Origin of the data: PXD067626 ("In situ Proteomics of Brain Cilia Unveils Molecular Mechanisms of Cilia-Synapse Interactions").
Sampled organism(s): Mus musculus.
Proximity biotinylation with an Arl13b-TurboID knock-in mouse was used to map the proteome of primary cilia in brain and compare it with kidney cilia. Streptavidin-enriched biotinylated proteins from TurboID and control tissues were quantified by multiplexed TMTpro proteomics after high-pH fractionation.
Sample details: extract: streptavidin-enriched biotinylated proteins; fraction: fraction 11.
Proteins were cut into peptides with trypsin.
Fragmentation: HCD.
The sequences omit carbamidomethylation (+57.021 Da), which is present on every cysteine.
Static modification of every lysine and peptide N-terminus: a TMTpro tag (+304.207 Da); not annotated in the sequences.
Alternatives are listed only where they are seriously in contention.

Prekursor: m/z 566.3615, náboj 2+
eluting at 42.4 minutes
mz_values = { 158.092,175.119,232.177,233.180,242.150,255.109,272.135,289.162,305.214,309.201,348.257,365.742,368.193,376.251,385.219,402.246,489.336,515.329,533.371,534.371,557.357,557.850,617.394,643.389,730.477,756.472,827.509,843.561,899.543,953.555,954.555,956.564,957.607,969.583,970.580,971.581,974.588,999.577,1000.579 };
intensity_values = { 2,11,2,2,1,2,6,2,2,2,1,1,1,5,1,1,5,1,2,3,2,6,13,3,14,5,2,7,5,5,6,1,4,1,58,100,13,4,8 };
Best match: AIQIINR
Match confidence: firm, 99%
Alternatives: -
Chemical formula: C44[13C]7H91N13[15N]2O13
Calculated monoisotopic mass: 1130.7096 Da
Precursor error: -1.0 ppm
Share of listed intensity explained: 29%
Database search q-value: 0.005
Protein: Serine/threonine-protein kinase mTOR (Mtor, Q9JLN9)
Residues: 2497-2503
Precursor neutral mass: 1130.708 Da
Ion assignments:
m/z 730.48: b4
m/z 617.39: b3
m/z 175.12: y1
m/z 843.56: b5
m/z 557.85: parent-NH3++
m/z 272.14: y2-NH3
m/z 376.25: b1
m/z 489.34: b2
m/z 756.47: y6
m/z 957.61: b6
m/z 643.39: y5
m/z 289.16: y2
m/z 557.36: parent-H2O++
m/z 158.09: y1-NH3
m/z 305.21: cleaved tag
m/z 348.26: a1
m/z 385.22: y3-NH3
m/z 515.33: y4
m/z 402.25: y3